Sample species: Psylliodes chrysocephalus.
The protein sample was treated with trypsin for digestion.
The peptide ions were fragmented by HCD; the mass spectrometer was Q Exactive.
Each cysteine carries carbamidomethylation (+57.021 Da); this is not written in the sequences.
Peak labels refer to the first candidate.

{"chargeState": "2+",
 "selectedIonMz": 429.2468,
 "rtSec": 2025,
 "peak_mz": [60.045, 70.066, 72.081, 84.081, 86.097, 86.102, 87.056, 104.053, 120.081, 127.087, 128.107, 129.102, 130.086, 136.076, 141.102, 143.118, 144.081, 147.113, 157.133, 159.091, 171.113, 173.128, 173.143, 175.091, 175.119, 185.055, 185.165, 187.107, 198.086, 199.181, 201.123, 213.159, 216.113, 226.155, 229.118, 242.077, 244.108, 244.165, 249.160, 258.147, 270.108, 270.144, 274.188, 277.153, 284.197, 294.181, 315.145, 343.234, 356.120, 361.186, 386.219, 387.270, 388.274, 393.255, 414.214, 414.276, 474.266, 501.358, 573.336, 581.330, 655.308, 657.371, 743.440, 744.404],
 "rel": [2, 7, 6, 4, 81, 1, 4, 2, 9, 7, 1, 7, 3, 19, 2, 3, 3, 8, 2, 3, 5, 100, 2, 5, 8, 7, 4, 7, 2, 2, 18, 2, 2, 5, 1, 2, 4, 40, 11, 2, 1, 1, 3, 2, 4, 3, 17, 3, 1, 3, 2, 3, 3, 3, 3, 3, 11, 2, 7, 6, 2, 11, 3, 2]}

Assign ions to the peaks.
mz,ion
147.113,y1
244.165,y2
343.234,y3
657.371,y6
201.123,b2
258.147,b3
129.102,y1-H2O
130.086,y1-NH3
226.155,y2-H2O
60.045,a1
173.128,a2
143.118,int(LG-CO)
171.113,int(LG)
216.113,int(GW-CO)
244.108,int(GW)
315.145,int(GWA)
414.214,int(GWAV)
70.066,imm(P)
72.081,imm(V)
84.081,imm(K-NH3)
86.097,imm(L/I)
159.091,imm(W)

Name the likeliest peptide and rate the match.
SLGWAVPK (prob. 99%)

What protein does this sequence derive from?
glycerol kinase (PSYICH_LOCUS2787, A0A9P0CCL2), residues 509 to 516.

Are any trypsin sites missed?
Missed sites: 0.